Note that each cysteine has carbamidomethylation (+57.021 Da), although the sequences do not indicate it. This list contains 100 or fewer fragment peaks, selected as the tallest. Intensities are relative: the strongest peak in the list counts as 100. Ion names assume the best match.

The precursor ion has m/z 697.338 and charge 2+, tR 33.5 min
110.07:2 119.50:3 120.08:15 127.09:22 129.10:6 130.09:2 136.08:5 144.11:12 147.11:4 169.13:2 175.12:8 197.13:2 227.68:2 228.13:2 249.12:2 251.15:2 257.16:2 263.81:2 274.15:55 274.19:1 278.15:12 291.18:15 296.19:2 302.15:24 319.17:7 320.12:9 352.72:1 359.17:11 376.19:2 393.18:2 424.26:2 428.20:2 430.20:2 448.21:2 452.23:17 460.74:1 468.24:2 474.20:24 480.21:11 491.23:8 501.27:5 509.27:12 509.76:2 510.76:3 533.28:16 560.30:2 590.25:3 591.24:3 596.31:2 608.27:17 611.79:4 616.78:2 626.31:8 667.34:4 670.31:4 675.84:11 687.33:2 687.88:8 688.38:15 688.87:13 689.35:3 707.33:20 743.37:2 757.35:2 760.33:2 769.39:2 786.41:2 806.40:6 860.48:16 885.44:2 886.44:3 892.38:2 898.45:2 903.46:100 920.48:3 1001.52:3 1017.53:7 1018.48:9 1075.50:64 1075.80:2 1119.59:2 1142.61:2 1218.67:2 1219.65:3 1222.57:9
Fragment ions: y8 at 903.46 | y10 at 1075.50 | b4-NH3 at 474.20 | b2-NH3 at 302.15 | y6 at 707.33 | y8 2+ at 452.23 | y5 at 608.27 | F immonium at 120.08 | a2 at 291.18 | y2 at 278.15 | a1 at 144.11 | b3-NH3 at 359.17 | y4 at 480.21 | y9 at 1018.48 | int(FGD) at 320.12 | y11 at 1222.57 | int(PVVQSD) at 626.31 | b4 at 491.23 | b2 at 319.17 | y1-H2O at 129.10 | y7 at 806.40 | y1 at 147.11 | b6-NH3 at 670.31 | y11 2+ at 611.79 | y5-NH3 at 591.24 | y8-NH3 at 886.44 | y5-H2O at 590.25 | y8-H2O at 885.44 | y3 at 393.18 | int(PV) at 197.13 | b3 at 376.19 | b7-NH3 at 769.39 | b7 at 786.41 | int(VQ) at 228.13 | int(PVVQ) at 424.26 | y1-NH3 at 130.09 | b6 at 687.33 | int(PV-CO) at 169.13
Peptide: K(+43.01)FGDPVVQSDMK 90%
Calculated monoisotopic mass: 1392.6708 Da | Bonds covered: 11 of 11 | From protein: Heat shock 70 kDa protein 1A (HSPA1A, P0DMV8) | Organism: Homo sapiens | Measured neutral mass: 1392.661 Da | Stretches of unproven order: none

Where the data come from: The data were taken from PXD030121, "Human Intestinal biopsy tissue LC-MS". The sample was prepared from Homo sapiens. Sample conditions: material: colon biopsy tissue; clinical group: severe ulcerative colitis; treatment: none (no infliximab history). Cleaved with trypsin. Run on Orbitrap Exploris 480, fragmented with HCD.